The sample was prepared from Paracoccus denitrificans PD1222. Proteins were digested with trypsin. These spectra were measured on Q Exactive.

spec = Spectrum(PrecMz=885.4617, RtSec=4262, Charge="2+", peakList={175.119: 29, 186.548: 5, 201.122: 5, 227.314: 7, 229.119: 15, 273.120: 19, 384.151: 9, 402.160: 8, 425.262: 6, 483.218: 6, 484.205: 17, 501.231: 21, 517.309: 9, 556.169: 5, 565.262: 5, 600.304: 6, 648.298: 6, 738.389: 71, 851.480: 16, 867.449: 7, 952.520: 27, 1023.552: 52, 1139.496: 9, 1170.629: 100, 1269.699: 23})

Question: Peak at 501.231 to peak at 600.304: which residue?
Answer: For a gap of 99.073, the match is valine (V), with residue mass 99.068.

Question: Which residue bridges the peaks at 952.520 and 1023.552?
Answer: For a gap of 71.032, the match is alanine (A), with residue mass 71.037.

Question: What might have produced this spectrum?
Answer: VESNAVFATIPSELHR (prob. 0.99)

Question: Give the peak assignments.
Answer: y_10 1170.63; y_6 738.39; y_9 1023.55; y_1 175.12; y_8 952.52; y_11 1269.70; b_5 501.23; int. SNA 273.12; b_5-NH3 484.21; y_7 851.48; b_2 229.12; int. ESNA 402.16; b_5-H2O 483.22; b_6 600.30; y_3 425.26; a_2 201.12